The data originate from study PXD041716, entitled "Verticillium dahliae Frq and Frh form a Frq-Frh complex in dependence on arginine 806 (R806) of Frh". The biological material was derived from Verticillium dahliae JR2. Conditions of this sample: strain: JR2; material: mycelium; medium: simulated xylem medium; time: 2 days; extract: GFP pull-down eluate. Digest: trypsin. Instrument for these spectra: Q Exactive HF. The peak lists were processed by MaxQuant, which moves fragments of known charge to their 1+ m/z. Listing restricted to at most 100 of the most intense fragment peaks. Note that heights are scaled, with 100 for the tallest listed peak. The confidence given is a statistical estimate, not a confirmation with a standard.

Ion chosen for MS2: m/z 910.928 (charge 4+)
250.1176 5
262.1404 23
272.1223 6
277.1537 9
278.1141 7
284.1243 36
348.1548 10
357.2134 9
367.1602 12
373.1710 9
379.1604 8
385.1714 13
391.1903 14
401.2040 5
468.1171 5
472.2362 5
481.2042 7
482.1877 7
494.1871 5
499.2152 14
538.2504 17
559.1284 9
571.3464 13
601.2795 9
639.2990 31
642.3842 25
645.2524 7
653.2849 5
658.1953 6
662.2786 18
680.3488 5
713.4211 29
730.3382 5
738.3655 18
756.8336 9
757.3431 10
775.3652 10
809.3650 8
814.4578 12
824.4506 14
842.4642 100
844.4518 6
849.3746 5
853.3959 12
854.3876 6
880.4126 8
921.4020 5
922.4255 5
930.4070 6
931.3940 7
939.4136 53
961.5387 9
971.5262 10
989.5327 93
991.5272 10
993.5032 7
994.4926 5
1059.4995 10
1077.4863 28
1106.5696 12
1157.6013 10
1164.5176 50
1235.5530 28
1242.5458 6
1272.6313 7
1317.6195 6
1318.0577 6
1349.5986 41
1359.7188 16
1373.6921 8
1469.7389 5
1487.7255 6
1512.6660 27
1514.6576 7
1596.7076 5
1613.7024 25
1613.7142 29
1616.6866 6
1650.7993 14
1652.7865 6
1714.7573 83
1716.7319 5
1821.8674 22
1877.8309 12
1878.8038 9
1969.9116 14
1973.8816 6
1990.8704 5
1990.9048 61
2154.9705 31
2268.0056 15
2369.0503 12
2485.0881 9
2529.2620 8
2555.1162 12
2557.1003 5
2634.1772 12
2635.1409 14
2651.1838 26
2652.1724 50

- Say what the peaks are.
  262.1404 [y(2) +DK], 538.2504 [y(4) +FE], 639.2990 [y(5) +T], 738.3655 [y(6) +V], 853.3959 [y(7) +D], 1077.4863 [y(9) +SH], 1164.5176 [y(10) +S], 1235.5530 [y(11) +A], 1349.5986 [y(12) +N], 1512.6660 [y(13) +Y], 756.8336 [y(13)^2], 1613.7024 [y(14) +T], 1714.7573 [y(15) +T], 1877.8309 [y(16) +Y], 939.4136 [y(16)^2], 1990.9048 [y(17) +L], 2268.0056 [y(19) +NY], 2369.0503 [y(20) +T], 1242.5458 [y(21)^2 +D], 2555.1162 [y(22) +A], 2652.1724 [y(23) +P], 357.2134 [b(3) +KID], 571.3464 [b(5) +TL], 642.3842 [b(6) +A], 713.4211 [b(7) +A], 842.4642 [b(8) +E], 989.5327 [b(9) +F], 1272.6313 [b(12) +PAD], 1373.6921 [b(13) +T], 1487.7255 [b(14) +N], 1650.7993 [b(15) +Y], 373.1710 [y(3)-H2O], 849.3746 [y(15)-NH3^2], 930.4070 [y(16)-H2O^2], 1973.8816 [y(17)-NH3], 2635.1409 [y(23)-NH3], 824.4506 [b(8)-H2O], 971.5262 [b(9)-H2O], 1469.7389 [b(14)-H2O], 1317.6195 [b(24)-NH3^2], 961.5387 [a(9)], 250.1176 [internal NY-CO], 272.1223 [internal AAE], 277.1537 [internal YL], 278.1141 [internal NY], 284.1243 [internal PAD], 348.1548 [internal AEF], 379.1604 [internal TNY], 385.1714 [internal PADT], 401.2040 [internal DTLA], 494.1871 [internal DTNY], 499.2152 [internal PADTN], 662.2786 [internal PADTNY]

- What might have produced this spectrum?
  KIDTLAAEFPADTNYLYTTYNASSHDVTFEDK
Chance of being right: 99%
Not ruled out: none

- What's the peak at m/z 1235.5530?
  The ion y(11) gives the peak at m/z 1235.5530; it corresponds to the last 11 residues (ASSHDVTFEDK), charge 1+.

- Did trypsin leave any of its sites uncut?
  1 missed: after K1.

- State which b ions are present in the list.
  b3, b5, b6, b7, b8, b9, b12, b13, b14 and b15.